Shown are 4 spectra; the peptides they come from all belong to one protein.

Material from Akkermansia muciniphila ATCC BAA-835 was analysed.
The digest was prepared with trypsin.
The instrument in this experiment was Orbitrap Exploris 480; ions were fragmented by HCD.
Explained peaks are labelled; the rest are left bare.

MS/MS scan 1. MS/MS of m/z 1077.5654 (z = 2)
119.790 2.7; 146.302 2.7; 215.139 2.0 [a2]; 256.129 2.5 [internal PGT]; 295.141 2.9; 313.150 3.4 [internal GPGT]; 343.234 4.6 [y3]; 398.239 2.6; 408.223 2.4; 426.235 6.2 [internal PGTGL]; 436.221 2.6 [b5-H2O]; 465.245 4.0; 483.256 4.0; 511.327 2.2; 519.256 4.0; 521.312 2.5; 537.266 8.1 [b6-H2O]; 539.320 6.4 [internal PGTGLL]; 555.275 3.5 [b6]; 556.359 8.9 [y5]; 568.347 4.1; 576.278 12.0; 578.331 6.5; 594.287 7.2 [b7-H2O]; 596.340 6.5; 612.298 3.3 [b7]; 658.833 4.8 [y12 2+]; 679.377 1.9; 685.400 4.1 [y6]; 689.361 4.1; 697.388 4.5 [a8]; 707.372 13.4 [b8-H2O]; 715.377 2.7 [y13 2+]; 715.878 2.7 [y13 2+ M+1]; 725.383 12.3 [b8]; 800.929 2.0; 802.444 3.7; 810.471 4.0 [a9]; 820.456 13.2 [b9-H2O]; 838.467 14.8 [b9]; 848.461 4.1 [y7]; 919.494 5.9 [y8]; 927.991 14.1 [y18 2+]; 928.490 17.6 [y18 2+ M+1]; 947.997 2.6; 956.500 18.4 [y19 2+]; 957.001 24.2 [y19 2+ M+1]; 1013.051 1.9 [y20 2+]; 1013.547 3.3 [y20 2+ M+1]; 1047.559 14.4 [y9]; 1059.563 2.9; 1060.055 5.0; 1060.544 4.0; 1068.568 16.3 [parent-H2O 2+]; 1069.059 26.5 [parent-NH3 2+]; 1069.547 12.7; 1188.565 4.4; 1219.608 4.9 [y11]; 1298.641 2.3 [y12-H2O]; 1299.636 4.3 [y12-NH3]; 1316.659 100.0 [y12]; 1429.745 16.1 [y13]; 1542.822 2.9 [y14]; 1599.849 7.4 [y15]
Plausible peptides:
#1 ELGPGTGLLPGDQAYEGRPVK (near certain)

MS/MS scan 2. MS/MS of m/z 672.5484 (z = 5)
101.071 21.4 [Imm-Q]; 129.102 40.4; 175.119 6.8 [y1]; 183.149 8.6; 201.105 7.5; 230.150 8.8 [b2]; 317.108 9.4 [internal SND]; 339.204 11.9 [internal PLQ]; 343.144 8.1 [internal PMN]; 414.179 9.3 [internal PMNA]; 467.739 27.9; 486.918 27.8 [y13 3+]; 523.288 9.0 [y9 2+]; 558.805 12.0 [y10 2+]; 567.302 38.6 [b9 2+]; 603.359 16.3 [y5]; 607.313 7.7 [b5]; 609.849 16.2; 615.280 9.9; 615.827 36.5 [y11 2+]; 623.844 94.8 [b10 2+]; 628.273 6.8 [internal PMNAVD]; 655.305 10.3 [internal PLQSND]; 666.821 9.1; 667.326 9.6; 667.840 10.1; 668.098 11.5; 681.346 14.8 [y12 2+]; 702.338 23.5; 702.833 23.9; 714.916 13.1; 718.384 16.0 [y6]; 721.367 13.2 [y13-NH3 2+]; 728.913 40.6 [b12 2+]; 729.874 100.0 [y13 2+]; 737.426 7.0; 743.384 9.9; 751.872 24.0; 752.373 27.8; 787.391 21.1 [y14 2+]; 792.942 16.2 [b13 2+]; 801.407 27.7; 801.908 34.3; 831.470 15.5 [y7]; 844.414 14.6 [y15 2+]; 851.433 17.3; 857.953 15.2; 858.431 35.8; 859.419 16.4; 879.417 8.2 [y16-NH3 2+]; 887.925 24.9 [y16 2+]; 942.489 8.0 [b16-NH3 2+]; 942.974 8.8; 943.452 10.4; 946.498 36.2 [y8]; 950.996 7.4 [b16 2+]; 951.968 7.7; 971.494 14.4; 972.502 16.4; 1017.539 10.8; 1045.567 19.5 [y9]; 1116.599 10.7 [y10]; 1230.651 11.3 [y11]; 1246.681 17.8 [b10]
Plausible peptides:
#1 TKDYVIRQELPLQSNDPMNAVDLDTAQKR (near certain)

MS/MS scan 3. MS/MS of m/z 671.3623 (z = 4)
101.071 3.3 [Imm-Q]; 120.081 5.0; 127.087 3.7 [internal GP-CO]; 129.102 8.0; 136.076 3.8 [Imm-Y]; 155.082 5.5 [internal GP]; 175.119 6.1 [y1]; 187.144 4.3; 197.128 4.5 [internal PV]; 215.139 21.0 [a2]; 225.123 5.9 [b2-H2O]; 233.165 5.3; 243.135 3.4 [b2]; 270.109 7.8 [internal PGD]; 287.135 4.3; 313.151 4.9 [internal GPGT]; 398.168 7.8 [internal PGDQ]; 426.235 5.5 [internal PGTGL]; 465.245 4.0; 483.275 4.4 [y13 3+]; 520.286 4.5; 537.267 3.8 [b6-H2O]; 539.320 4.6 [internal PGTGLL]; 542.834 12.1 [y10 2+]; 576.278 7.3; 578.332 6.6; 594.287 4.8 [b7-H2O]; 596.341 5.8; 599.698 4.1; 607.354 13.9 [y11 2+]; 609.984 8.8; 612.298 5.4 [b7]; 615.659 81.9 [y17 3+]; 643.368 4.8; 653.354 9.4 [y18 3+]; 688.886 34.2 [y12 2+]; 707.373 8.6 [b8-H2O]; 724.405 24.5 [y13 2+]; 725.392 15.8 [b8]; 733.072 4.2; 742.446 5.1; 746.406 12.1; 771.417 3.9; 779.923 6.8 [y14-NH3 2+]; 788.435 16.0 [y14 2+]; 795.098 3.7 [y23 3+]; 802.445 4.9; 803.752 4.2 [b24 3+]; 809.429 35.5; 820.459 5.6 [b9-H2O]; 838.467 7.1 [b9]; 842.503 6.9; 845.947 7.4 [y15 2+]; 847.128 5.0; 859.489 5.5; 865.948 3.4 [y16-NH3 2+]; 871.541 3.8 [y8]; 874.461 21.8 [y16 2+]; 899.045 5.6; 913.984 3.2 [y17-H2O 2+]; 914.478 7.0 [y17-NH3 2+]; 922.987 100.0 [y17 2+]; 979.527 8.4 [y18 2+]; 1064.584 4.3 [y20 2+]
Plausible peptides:
#1 ELGPGTGLLPGDQAYEGRPVKSVSVR (near certain)

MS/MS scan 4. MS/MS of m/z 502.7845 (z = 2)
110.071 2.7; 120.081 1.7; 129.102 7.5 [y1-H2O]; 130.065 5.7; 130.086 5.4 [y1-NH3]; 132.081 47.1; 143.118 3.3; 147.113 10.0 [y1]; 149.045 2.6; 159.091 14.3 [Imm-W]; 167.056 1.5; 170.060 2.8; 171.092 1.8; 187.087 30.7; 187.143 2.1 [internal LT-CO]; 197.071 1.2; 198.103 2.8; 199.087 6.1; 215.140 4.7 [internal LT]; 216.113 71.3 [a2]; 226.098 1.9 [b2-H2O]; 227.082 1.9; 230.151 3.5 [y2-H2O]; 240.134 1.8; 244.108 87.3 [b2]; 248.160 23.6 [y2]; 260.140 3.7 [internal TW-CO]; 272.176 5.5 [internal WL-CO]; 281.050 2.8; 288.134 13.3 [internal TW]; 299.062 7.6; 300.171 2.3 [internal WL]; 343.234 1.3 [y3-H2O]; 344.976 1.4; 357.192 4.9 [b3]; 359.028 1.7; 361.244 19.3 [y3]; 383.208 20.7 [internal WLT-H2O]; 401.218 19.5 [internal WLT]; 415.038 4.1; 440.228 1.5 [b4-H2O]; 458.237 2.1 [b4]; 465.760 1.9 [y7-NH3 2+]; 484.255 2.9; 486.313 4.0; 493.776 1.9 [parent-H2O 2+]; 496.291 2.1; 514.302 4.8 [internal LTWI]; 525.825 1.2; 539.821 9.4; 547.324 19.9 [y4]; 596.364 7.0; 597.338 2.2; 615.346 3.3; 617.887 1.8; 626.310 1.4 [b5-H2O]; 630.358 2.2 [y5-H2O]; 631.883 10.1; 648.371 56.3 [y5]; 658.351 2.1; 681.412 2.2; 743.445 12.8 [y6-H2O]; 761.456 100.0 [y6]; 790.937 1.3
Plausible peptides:
#1 GWLTWITK (near certain)

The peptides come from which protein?
Outer membrane protein assembly factor BamA (Amuc_1053, B2UQZ4).

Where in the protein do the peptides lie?
ELGPGTGLLPGDQAYEGRPVK (44-64), ELGPGTGLLPGDQAYEGRPVKSVSVR (44-69), GWLTWITK (246-253), TKDYVIRQELPLQSNDPMNAVDLDTAQKR (410-438).

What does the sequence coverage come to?
The peptides cover 63 of the 807 residues, i.e. 8%.